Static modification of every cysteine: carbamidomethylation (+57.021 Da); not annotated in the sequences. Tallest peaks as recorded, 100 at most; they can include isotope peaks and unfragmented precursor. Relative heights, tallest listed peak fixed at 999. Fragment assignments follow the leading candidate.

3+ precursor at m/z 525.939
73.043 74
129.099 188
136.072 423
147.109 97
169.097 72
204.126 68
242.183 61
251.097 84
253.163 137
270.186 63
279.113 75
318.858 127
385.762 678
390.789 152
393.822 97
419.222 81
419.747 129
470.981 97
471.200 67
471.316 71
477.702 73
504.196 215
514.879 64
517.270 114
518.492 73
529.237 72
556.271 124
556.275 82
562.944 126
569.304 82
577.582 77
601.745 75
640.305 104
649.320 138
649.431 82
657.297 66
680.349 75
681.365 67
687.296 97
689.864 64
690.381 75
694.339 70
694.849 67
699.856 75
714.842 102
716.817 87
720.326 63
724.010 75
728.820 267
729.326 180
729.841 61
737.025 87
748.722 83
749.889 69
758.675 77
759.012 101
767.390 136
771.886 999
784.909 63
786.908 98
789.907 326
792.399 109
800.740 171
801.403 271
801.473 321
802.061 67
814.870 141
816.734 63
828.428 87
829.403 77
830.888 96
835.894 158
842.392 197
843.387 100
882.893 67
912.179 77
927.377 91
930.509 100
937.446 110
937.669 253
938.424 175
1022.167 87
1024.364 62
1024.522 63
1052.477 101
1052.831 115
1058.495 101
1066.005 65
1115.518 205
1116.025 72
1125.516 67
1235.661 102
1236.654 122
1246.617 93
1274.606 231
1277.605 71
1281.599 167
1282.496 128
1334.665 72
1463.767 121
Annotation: y7 828.428, b2 +IK 242.183, b5 +DYE 649.320, b9²⁺ 556.275, b10 +Y 1274.606, a10 1246.617
Peptide candidates: {"IKDYEVPEHYLIG": "75%"}
Measured neutral mass: 1574.795 Da

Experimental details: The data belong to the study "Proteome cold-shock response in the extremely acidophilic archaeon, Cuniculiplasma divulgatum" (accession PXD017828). Sample species: Cuniculiplasma divulgatum. Sample details: strain: S5 (JCM 30642T); material: cells; medium: modified DSMZ medium 88. Enzymatic digestion was performed using trypsin.